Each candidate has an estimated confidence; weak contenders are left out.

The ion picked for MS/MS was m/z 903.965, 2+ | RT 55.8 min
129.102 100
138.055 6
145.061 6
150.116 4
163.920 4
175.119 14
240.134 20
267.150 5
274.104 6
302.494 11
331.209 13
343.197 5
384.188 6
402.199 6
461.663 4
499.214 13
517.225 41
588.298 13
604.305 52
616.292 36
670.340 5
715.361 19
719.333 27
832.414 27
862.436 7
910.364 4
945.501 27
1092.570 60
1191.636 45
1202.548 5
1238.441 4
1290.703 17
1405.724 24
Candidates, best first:
  SGEKDVVFLLDGSEGVR [99%]
Modified residues: none
Molecular formula: C78H127N21O28
Explained intensity: 73%
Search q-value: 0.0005
Source protein: Collagen alpha-3(VI) chain (COL6A3, P12111)
Observed mass: 1805.915 Da
Termini: one end was not made by the enzyme
Order not fixed by the main ion series: S1-G2, G12-E14, G15-V16
Matched peaks: 145.061 = b2 | 175.119 = y1 | 274.104 = b3 | 331.209 = y3 | 343.197 = int(KDV) | 384.188 = b4-H2O | 402.199 = b4 | 499.214 = b5-H2O | 517.225 = b5 | 588.298 = a6 | 604.305 = y6 | 616.292 = b6 | 715.361 = b7 | 719.333 = y7 | 832.414 = y8 | 862.436 = b8 | 945.501 = y9 | 1092.570 = y10 | 1191.636 = y11 | 1290.703 = y12 | 1405.724 = y13

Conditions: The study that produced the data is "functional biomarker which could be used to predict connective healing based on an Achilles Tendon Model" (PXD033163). organism=Homo sapiens. The sample: material: Achilles tendon biopsy; clinical group: acute Achilles tendon rupture; method: C18 nanoLC, Q Exactive HF, data-dependent HCD. Protease for the digest: trypsin. For these spectra the fragmentation method was HCD.